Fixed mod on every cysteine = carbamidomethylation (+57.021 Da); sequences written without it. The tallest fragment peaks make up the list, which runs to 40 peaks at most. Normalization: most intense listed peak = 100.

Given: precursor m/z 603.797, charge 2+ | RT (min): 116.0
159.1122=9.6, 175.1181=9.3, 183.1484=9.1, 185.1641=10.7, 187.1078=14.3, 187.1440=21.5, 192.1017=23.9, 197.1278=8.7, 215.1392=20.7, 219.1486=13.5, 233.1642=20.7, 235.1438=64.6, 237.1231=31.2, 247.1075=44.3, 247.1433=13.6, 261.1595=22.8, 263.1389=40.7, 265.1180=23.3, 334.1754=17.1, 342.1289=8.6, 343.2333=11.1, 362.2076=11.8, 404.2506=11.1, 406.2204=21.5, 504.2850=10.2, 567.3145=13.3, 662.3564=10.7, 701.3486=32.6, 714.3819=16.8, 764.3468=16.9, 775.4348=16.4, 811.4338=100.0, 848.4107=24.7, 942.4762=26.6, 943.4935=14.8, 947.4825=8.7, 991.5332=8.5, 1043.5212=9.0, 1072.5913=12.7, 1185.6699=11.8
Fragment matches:
  404.2506 y4
  567.3145 y5 +Y
  714.3819 y6 +F
  811.4338 y7 +P
  406.2204 y7 2+
  942.4762 y8 +M
  1043.5212 y9 +T
  265.1180 b2 +YT
  247.1075 b2-H2O
  237.1231 a2
Sequences that fit:
- YTMPFYSGIK: 50%
- YTMPFYSGLK: 50%
Mass alone cannot separate the I and L versions.
Measured neutral mass: 1205.579 Da

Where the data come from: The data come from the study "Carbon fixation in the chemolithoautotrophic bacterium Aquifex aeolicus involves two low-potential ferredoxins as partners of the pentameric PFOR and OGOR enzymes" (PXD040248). Species of origin: Aquifex aeolicus. Enzyme used for proteolysis: trypsin. Spectra were recorded on Q Exactive using HCD fragmentation.